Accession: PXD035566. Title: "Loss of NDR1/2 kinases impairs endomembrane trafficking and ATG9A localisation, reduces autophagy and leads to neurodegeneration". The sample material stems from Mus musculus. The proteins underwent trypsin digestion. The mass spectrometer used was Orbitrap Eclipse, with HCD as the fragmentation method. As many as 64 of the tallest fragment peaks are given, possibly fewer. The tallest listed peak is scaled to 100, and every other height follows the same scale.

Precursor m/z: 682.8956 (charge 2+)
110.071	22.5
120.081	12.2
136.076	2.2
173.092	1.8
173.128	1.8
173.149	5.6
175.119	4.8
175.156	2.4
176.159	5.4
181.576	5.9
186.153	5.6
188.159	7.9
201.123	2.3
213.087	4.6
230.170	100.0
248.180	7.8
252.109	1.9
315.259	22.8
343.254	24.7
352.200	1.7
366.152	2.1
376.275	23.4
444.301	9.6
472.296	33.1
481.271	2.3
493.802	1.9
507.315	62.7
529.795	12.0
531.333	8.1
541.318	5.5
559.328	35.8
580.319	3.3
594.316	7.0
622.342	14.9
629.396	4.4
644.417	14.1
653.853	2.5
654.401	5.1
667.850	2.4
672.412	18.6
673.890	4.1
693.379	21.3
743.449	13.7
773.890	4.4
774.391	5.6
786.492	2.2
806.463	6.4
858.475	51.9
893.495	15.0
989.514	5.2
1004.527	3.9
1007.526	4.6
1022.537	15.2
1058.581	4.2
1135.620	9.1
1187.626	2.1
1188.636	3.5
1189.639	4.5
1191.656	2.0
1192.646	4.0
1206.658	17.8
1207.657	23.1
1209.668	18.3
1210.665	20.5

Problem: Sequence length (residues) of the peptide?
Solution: The peptide is 8 residues long.

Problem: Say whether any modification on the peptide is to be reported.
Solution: Yes. Modification(s): a TMT 6/10/11-plex tag on the N-terminus and a TMT 6/10/11-plex tag on K8.

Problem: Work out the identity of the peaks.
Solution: 376.275 y1, 507.315 y2, 622.342 y3, 693.379 y4, 806.463 y5, 893.495 y6, 1022.537 y7, 343.254 b1, 472.296 b2, 559.328 b3, 672.412 b4, 743.449 b5, 858.475 b6, 989.514 b7, 1004.527 y7-H2O, 541.318 b3-H2O, 654.401 b4-H2O, 315.259 a1, 444.301 a2, 531.333 a3, 644.417 a4, 673.890 precursor-H2O(2+), 173.128 int(SI-CO), 201.123 int(SI), 230.170 tag ion

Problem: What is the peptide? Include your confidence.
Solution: (tmt)-LESIADMK(tmt)
Estimated confidence: confident, 99%
Next best: nothing close

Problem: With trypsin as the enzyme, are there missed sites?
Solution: It has none.

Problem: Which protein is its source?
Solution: Vacuolar protein sorting-associated protein 45 (Vps45, P97390), residues 305 to 312.